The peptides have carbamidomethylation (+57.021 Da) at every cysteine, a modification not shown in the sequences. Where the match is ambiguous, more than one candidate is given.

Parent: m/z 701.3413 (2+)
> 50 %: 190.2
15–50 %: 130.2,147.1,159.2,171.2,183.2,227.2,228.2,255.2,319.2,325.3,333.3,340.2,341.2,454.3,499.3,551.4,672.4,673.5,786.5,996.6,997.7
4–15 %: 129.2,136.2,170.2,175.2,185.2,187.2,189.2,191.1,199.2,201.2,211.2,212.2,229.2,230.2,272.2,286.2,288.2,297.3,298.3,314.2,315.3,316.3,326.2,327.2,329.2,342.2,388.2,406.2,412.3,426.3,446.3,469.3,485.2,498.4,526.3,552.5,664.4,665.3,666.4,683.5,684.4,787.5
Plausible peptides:
* [Acetyl]-M[Oxidation]ESPINPEIWK (confidence 99%)
Modifications: acetylation on the N-terminus and oxidation on M1
Explained intensity: 38%
Bonds covered: 8 of 10
Protein match: Uncharacterized protein (Tb11.02.5660, Q384P0)
Protein positions: 1-11
Observed mass: 1400.668 Da
Assignments: 190.2 b1, 672.4 y5, 996.6 y8, 333.3 y2, 159.2 Imm-W, 786.5 y6, 997.7 y8 isotope, 673.5 y5 isotope, 147.1 y1, 319.2 b2, 446.3 y3, 787.5 y6 isotope, 406.2 b3, 388.2 b3-H2O, 485.2 b4-H2O

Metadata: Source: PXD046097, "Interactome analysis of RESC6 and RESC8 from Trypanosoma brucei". The sample analysed here came from Trypanosoma brucei. Sample details: strain: procyclic form 29-13; material: mitochondrial extract; extract: streptavidin pulldown of biotinylated proteins; genotype: RESC8-TurboID, RESC14 RNAi. The proteins were cleaved with trypsin. MS/MS on Orbitrap Fusion Lumos, fragmentation by HCD. Fragments were measured at unit resolution, so match them within 0.5 m/z.